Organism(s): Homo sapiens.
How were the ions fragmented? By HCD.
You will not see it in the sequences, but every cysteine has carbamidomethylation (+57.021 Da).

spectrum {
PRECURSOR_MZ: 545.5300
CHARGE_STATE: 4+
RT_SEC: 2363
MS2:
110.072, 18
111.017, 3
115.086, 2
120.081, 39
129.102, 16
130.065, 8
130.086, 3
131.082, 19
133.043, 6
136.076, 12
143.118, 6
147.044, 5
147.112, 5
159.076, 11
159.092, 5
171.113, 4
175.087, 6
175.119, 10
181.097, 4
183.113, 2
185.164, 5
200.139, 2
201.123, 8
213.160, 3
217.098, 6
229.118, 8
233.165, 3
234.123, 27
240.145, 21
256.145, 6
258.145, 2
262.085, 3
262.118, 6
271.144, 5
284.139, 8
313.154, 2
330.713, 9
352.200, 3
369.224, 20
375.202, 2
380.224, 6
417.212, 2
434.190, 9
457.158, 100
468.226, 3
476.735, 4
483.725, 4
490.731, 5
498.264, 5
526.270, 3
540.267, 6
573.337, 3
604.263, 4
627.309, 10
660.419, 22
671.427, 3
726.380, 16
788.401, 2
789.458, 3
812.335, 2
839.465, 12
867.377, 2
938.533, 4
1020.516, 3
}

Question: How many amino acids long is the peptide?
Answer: The peptide has 19 residues.

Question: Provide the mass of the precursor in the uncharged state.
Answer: That works out to 2178.091 Da: (m/z − 1.00728) × 4.

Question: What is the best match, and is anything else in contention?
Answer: {"NFLGTATHDFHVIVEEPPR": "secure, 99%"}

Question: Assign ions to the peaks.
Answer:
| m/z | ion |
|---|---|
| 110.072 | H immonium |
| 120.081 | F immonium |
| 175.119 | y1 |
| 234.123 | a2 |
| 262.118 | b2 |
| 352.200 | y3-NH3 |
| 369.224 | y3 |
| 375.202 | b3 |
| 498.264 | y4 |
| 627.309 | y5 |
| 726.380 | y6 |
| 788.401 | y13(2+) |
| 839.465 | y7 |
| 938.533 | y8 |

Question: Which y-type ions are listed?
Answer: y1, y3, y4, y5, y6, y7, y8 and y13.

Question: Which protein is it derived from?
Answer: Neural cell adhesion molecule L1-like protein (CHL1, O00533), residues 314 to 332.

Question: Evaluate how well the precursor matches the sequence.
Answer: The mass error is +2.3 ppm, as the calculated m/z is 545.5287.